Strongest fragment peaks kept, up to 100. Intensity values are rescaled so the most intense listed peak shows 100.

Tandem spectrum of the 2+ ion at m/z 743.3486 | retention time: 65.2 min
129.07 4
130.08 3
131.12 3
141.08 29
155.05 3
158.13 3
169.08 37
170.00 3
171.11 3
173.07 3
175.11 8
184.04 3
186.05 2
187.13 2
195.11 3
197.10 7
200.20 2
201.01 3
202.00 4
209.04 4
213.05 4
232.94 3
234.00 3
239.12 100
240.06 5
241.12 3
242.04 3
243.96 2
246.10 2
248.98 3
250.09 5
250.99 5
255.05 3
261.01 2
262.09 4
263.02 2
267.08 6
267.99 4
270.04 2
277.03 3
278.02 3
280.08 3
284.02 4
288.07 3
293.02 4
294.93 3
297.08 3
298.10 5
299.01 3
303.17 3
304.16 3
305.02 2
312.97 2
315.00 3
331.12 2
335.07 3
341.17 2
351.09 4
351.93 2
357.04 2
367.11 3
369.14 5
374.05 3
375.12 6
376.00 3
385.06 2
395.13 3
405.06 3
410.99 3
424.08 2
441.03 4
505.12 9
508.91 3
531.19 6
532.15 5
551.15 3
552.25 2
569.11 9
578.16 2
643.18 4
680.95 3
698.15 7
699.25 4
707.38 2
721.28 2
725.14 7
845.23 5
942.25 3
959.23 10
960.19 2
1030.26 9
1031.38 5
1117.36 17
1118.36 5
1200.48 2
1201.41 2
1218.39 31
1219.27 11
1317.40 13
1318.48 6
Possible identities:
1) APVTSANFEQYCR (high, 99%)
Modifications: none
Theoretical neutral mass: 1484.6718 Da
Error: +7.3 ppm
Matched intensity: 43%
Protein match: Peptidyl-prolyl cis-trans isomerase (VC_1849, Q9KQZ8)
Order taken from the database: A1-P2
Annotated peaks: y1 = 175.11, y2 = 278.02, y3 = 441.03, y4 = 569.11, y5 = 698.15, y6 = 845.23, y7 = 959.23, y8 = 1030.26, y9 = 1117.36, y10 = 1218.39, y11 = 1317.40, b2 = 169.08, b4 = 369.14, y2-NH3 = 261.01, y3-NH3 = 424.08, y4-H2O = 551.15, y7-NH3 = 942.25, y10-H2O = 1200.48, y10-NH3 = 1201.41, b3-H2O = 250.09, b4-H2O = 351.09, a2 = 141.08, a4 = 341.17, y5 iso1 = 699.25, y7 iso1 = 960.19, y8 iso1 = 1031.38, y9 iso1 = 1118.36, y10 iso1 = 1219.27, y11 iso1 = 1318.48

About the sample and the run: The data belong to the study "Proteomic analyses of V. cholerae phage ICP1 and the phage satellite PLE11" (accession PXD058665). The study's record names Vibrio cholerae O1 biovar El Tor str. N16961 and Vibrio phage ICP1_2006_E. Digestion protease: trypsin. Measured on Orbitrap Fusion Lumos (HCD). Low-resolution MS/MS; allow 0.5 m/z on fragment masses.